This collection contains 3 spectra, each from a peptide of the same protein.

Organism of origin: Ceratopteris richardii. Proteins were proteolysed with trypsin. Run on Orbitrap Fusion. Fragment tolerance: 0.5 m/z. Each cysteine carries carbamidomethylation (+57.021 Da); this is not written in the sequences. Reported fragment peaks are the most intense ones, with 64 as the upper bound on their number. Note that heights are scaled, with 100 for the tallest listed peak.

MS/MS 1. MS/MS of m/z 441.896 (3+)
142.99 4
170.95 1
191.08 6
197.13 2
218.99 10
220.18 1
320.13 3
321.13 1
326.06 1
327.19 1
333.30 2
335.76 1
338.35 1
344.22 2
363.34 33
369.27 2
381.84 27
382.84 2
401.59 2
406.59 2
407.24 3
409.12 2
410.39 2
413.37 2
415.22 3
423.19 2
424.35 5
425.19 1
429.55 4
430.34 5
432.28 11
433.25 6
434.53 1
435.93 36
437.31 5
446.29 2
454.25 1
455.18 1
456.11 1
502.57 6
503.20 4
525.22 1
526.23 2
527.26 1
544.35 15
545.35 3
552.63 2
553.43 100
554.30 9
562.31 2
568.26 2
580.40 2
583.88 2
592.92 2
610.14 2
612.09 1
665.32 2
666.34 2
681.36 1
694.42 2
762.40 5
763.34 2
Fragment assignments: [(568.26, "y6"), (665.32, "y7"), (762.40, "y8"), (381.84, "y8(2+)"), (553.43, "y11(2+)"), (218.99, "b2"), (320.13, "b3"), (562.31, "b5"), (437.31, "y9-H2O(2+)"), (363.34, "y11-H2O(3+)"), (415.22, "b4-H2O"), (191.08, "a2"), (544.35, "y11-H2O(2+) or b5-H2O"), (435.93, "p-H2O(3+)"), (763.34, "y8+i")]
Best match: SMTLEPPGAHGVK (99%)

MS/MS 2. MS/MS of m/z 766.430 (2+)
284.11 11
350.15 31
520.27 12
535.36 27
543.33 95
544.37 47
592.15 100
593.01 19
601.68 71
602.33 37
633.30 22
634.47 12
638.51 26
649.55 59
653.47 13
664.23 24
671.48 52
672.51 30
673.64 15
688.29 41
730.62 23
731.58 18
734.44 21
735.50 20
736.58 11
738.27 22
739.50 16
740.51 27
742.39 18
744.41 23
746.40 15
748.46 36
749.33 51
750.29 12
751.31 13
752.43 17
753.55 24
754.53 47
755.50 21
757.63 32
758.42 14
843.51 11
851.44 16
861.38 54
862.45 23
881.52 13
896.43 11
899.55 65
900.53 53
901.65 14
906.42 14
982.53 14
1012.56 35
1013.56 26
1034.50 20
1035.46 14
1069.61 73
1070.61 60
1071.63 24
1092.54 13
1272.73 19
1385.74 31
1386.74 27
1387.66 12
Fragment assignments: [(543.33, "y4"), (671.48, "y5"), (899.55, "y7"), (1012.56, "y8"), (1069.61, "y9"), (535.36, "y9(2+)"), (592.15, "y10(2+)"), (649.55, "y11(2+)"), (350.15, "b3"), (520.27, "b5"), (633.30, "b6"), (861.38, "b8"), (1272.73, "b11"), (1385.74, "b12"), (653.47, "y5-H2O"), (752.43, "y6-H2O"), (881.52, "y7-H2O"), (744.41, "b7-H2O"), (843.51, "b8-H2O"), (757.63, "p-H2O(2+)"), (634.47, "b6+i"), (862.45, "b8+i"), (1013.56, "y8+i"), (1070.61, "y9+i"), (1386.74, "b12+i")]
Best match: AYDLGLEVKPWIK (99%)

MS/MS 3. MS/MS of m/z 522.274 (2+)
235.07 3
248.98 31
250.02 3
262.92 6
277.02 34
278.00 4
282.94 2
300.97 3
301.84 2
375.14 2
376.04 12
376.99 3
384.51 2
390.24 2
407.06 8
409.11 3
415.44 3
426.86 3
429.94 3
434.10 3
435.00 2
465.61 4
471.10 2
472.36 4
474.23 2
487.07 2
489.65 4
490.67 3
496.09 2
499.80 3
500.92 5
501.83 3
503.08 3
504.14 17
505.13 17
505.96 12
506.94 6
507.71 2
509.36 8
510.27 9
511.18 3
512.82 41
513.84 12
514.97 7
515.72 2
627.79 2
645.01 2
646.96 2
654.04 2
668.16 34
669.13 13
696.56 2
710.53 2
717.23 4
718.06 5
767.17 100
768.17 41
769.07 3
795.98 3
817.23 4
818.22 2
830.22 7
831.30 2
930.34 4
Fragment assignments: [(505.13, "y5"), (668.16, "y6"), (767.17, "y7"), (930.34, "y8"), (277.02, "b2"), (376.04, "b3"), (487.07, "y5-H2O"), (248.98, "a2"), (512.82, "p-H2O(2+)"), (376.99, "b3+i"), (669.13, "y6+i"), (768.17, "y7+i")]
Best match: LYVYDAATK (99%)

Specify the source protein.
Aconitate hydratase (KP509_20G029300, A0A8T2SEQ8).

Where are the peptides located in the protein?
AYDLGLEVKPWIK (549-561), SMTLEPPGAHGVK (744-756), LYVYDAATK (844-852).

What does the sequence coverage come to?
Residues covered: 35; residues in the protein: 985; coverage: 4%.